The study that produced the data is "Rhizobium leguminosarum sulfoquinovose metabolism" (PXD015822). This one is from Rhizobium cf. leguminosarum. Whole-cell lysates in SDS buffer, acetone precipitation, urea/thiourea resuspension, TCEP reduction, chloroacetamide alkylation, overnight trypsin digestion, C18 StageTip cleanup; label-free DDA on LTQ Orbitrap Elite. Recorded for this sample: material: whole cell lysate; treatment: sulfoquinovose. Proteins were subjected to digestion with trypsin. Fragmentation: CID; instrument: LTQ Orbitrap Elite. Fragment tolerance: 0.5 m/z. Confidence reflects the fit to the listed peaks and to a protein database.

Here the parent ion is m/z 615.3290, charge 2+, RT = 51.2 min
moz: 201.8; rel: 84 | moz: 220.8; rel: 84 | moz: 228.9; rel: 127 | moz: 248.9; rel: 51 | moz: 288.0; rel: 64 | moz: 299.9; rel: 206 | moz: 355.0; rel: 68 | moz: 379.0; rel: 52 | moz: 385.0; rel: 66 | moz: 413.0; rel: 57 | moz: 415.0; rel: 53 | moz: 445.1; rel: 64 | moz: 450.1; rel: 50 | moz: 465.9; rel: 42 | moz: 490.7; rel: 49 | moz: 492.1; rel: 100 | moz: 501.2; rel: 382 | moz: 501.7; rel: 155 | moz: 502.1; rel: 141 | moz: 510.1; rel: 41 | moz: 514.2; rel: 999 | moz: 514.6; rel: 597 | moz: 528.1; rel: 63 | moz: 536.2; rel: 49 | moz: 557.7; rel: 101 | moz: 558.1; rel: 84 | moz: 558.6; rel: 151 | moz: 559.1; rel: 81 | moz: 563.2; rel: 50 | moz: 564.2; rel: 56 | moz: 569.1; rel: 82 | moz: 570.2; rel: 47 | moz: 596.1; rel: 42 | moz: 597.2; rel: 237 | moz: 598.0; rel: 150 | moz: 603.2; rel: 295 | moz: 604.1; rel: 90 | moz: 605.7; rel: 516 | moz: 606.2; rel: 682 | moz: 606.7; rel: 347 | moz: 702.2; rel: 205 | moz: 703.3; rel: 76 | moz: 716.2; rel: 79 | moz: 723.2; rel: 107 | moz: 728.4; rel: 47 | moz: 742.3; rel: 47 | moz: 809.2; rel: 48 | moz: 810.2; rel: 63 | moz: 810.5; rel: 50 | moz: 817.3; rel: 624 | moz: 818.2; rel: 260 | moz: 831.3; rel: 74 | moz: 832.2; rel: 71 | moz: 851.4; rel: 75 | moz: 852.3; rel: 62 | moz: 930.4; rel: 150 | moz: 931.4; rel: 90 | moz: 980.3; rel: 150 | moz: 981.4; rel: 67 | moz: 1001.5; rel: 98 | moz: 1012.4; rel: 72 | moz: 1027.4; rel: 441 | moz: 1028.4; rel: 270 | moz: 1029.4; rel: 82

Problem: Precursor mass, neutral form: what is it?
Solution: 1228.643 Da, from (m/z − 1.00728) × 2.

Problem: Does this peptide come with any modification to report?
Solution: No reportable modification.

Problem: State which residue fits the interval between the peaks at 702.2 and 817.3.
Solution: Subtraction gives 115.1, which matches the residue mass of aspartate (D) (115.0).

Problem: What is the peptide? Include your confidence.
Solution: LDALDVTFHAK
Probability correct: 99%

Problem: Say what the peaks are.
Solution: 228.9 is b2, 299.9 is b3, 355.0 is y3, 385.0 is a4, 413.0 is b4, 492.1 is y9-H2O++, 501.2 is y9++, 502.1 is y4, 510.1 is b5-H2O, 528.1 is b5, 558.6 is y10++, 603.2 is y5, 604.1 is y5 isotope, 606.2 is precursor-H2O++, 702.2 is y6, 703.3 is y6 isotope, 728.4 is b7, 817.3 is y7, 818.2 is y7 isotope, 930.4 is y8, 931.4 is y8 isotope, 1001.5 is y9, 1012.4 is b9

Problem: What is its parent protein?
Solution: Glycine--tRNA ligase beta subunit (glyS, A0A7Z0IXX0, Rhizobium leguminosarum), residues 373 to 383; the same sequence is also encoded elsewhere (other genes: 1).

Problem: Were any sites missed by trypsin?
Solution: No.

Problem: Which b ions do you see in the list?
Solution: b2, b3, b4, b5, b7 and b9.